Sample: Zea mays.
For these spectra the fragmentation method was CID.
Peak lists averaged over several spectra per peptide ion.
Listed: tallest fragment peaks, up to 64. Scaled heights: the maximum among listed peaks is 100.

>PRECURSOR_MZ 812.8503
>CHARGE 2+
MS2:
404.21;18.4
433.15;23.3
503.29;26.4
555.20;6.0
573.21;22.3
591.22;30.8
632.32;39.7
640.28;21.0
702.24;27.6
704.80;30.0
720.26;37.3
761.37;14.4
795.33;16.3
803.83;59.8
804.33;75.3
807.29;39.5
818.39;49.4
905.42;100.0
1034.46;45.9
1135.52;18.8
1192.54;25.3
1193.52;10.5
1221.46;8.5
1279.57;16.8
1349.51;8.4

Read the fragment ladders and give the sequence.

From precursor m/z 812.8503 and charge 2+, the neutral mass comes to 1623.686 Da.

y-ion ladder, read starting at the C-terminus, from H2O plus a proton (19.018):
y(n) 404.21: +385.19 = an open gap
y(n) 503.29: +99.08 = V
y(n) 632.32: +129.03 = E
y(n) 761.37: +129.05 = E
y(n) 818.39: +57.02 = G
y(n) 905.42: +87.03 = S
y(n) 1034.46: +129.04 = E
y(n) 1135.52: +101.06 = T
y(n) 1192.54: +57.02 = G
y(n) 1279.57: +87.03 = S
End of the y ladder to MH+: 345.12 = an open gap

b series (read from the N-terminus; start 1.007, a proton):
b(n) 433.15: +432.14 = an open gap
b(n) 591.22: +158.07 = a gap that could be A + S, or G + T
b(n) 720.26: +129.04 = E
b(n) 807.29: +87.03 = S
b(n) 1221.46: +414.17 = an open gap
b(n) 1349.51: +128.05 = Q
Delta mass, final b ion to full peptide (MH+ minus water): 257.17 = an open gap

Result: (345.12 Da)SGTESGEEVQ(257.17 Da), incomplete where a mass is shown.

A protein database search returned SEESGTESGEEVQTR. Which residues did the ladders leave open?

345.12: SEE, 345.117 by calculation
257.17: TR, 257.149 by calculation
Calculated mass 1623.686 Da; observed 1623.686 Da.

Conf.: 99%
Interpreted peaks: 404.21 y3 | 503.29 y4 | 632.32 y5 | 761.37 y6 | 818.39 y7 | 905.42 y8 | 1034.46 y9 | 1135.52 y10 | 1192.54 y11 | 1279.57 y12 | 640.28 y12^2 | 704.80 y13^2 | 433.15 b4 | 591.22 b6 | 720.26 b7 | 807.29 b8 | 1221.46 b12 | 1349.51 b13 | 573.21 b6-H2O | 702.24 b7-H2O | 803.83 p-H2O^2 | 804.33 p-NH3^2